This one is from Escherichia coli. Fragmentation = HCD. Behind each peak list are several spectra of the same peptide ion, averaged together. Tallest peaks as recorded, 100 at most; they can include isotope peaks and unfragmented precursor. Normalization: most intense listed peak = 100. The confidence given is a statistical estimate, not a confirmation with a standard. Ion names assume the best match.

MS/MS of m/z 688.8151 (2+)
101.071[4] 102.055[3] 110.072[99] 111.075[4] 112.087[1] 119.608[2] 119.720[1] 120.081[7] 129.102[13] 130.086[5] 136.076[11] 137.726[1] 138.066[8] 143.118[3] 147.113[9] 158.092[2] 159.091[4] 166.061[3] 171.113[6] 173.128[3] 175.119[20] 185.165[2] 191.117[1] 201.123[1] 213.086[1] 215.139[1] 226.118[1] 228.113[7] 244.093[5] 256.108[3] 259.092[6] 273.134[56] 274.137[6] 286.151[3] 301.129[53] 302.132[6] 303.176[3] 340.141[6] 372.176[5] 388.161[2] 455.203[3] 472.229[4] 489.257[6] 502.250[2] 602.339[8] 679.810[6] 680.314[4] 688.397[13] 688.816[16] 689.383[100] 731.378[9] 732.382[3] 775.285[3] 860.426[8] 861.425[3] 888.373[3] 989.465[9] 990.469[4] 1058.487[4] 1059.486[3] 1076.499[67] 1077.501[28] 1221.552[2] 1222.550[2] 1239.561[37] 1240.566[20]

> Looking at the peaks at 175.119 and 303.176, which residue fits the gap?
Peak-to-peak difference 128.057; matches glutamine (Q), residue mass 128.059.

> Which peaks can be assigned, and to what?
101.07: Q immonium; 102.06: E immonium; 110.07: H immonium; 111.08: H immonium isotope; 112.09: R-NH3 immonium; 136.08: Y immonium; 158.09: y1-NH3; 159.09: W immonium; 175.12: y1; 259.09: internal EE; 273.13: a2; 274.14: a2 isotope; 286.15: y2-NH3; 301.13: b2; 302.13: b2 isotope; 303.18: y2; 372.18: internal EEI; 388.16: b3; 472.23: y3-NH3; 489.26: y3; 602.34: y4; 679.81: parent-H2O++; 680.31: parent-H2O++ isotope; 688.82: parent++; 731.38: y5; 732.38: y5 isotope; 775.29: b6; 860.43: y6; 861.43: y6 isotope; 888.37: b7; 989.47: y7; 990.47: y7 isotope; 1058.49: y8-H2O; 1059.49: y8-H2O isotope; 1076.50: y8; 1077.50: y8 isotope; 1221.55: y9-H2O; 1222.55: y9-H2O isotope; 1239.56: y9; 1240.57: y9 isotope

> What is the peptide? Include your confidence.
{"HYSEEEIWQR": "99%"}

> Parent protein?
Glutaminase 2 (glsA2, P0A6W0), residues 79 to 88.

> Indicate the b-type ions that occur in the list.
b2, b3, b6 and b7.

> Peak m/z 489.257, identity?
The signal at m/z 489.257 corresponds to y3, namely the last 3 residues (WQR), charge 1+.

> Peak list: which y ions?
y1, y2, y3, y4, y5, y6, y7, y8 and y9.